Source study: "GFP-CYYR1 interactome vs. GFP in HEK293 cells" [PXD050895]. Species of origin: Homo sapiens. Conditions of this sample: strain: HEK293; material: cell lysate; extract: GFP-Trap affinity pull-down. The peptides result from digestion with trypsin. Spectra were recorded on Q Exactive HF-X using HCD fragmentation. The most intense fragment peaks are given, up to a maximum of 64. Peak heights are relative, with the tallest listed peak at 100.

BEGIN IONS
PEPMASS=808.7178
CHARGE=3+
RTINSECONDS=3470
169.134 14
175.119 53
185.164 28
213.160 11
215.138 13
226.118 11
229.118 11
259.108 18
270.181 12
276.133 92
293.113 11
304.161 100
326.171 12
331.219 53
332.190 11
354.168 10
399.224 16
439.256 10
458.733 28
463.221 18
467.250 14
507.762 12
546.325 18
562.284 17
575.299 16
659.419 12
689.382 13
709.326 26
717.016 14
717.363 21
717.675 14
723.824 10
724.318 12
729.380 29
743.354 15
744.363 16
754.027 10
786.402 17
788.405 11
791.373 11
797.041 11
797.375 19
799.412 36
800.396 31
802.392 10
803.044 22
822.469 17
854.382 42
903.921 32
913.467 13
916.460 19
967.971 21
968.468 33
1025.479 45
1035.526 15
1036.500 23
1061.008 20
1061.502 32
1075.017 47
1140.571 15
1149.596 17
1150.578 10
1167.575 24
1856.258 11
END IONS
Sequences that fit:
* FQVDKVNFHMFDVGGQRDER: 99%
Chemical formula: C106H158N32O32S
Calculated mass: 2423.1441 Da
Share of listed intensity explained: 48%
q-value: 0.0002
Measured neutral mass: 2423.132 Da
Order taken from the database: F1-Q2, H9-D12, V13-Q16, R17-D18
Identified fragments:
m/z 175.119: y1
m/z 259.108: b2-NH3
m/z 276.133: b2
m/z 304.161: y2
m/z 458.733: y8++
m/z 575.299: y4
m/z 717.016: y18+++
m/z 723.824: y12++
m/z 743.354: y6-NH3
m/z 797.375: y13++
m/z 803.044: prec-NH3+++
m/z 854.382: y14++
m/z 903.921: y15++
m/z 916.460: y8
m/z 967.971: y16++
m/z 968.468: y16++ iso1
m/z 1025.479: y17++
m/z 1061.008: b18++
m/z 1061.502: b18++ iso1
m/z 1075.017: y18++